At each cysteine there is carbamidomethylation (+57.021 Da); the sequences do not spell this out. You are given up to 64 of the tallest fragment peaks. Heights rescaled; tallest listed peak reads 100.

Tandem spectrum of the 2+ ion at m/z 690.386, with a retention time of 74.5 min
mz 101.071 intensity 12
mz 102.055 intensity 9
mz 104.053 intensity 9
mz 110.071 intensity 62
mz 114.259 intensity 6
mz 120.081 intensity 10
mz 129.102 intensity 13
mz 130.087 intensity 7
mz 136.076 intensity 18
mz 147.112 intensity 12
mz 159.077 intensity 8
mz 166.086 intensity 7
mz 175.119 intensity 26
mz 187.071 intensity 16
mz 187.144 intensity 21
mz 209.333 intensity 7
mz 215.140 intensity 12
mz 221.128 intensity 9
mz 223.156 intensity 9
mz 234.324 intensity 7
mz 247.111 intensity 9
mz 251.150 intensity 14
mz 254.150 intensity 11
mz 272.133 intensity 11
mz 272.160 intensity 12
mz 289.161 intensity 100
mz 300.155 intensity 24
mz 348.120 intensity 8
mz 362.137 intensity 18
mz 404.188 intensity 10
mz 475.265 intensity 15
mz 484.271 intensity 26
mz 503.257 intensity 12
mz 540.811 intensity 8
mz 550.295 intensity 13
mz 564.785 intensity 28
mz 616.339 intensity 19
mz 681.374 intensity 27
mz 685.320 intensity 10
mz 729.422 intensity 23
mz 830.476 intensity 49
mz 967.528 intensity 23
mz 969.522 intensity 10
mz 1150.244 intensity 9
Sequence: EGIIHTLIVDNR
Probability: 99%
Chemical formula: C60H102N18O19 | Bonds covered: 10 of 11 | Order not shown by the fragments: E1-G2
Assigned peaks:
289.161 → y2
110.071 → Imm-H
830.476 → y7
681.374 → prec-H2O^2+
175.119 → y1
484.271 → y8^2+
300.155 → b3
967.528 → y8
729.422 → y6
187.144 → TL-CO internal
616.339 → y5
187.071 → b2
475.265 → y8-H2O^2+
251.150 → IH internal
550.295 → b5
215.140 → TL internal
272.160 → a3
503.257 → y4
272.133 → y2-NH3
404.188 → y3
223.156 → IH-CO internal
102.055 → a1
540.811 → y9^2+
159.077 → a2

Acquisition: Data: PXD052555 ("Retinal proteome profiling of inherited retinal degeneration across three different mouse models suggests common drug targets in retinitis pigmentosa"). Sample origin: Mus musculus. Experimental condition: material: retina; genotype: wild type; health: healthy; time: postnatal day 38; setting: dark rearing to postnatal day 28, then cyclic light rearing for 9 days; sex: male. The peptides result from digestion with trypsin. Fragment spectra were generated by HCD and measured on Q Exactive.